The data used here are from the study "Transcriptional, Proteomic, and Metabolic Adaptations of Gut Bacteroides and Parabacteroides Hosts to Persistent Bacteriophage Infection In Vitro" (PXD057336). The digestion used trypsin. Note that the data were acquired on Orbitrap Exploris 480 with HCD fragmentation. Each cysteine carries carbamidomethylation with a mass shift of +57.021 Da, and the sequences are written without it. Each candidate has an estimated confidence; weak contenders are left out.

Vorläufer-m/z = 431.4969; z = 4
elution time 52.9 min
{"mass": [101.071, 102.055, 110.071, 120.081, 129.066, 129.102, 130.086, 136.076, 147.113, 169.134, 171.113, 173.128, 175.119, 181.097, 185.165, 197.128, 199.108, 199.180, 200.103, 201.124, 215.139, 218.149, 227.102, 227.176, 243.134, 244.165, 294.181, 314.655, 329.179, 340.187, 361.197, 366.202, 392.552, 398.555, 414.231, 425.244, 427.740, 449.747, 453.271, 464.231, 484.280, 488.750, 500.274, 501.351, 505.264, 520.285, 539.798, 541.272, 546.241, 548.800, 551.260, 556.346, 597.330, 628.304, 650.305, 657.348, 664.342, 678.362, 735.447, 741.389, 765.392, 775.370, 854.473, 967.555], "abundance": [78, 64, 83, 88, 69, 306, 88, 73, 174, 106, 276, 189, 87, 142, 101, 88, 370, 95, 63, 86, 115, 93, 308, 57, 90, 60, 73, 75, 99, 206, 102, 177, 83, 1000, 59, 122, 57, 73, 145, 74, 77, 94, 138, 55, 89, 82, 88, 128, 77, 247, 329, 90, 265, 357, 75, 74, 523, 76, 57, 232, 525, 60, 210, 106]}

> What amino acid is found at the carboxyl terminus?
The residue is arginine (R).

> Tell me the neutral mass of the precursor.
The m/z less the proton mass (1.00728), all multiplied by 4, is 1721.958 Da.

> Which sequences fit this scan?
IKGSVAAPTAGLHFTPR (0.99)

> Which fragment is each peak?
110.071  H immonium
120.081  F immonium
175.119  y1
329.179  y5^2
366.202  y10^3
414.231  y7^2
449.747  y8^2
500.274  y9^2
520.285  y4
539.798  y10-H2O^2
548.800  y10^2
556.346  b6
657.348  y5
741.389  y15^2
Looks chimeric with: VPEILLSGHEAK/3 at m/z 431.58, with y1 147.113, b2 197.128, y2 218.149, y5 541.272, y6 628.304, y8 854.473, y9 967.555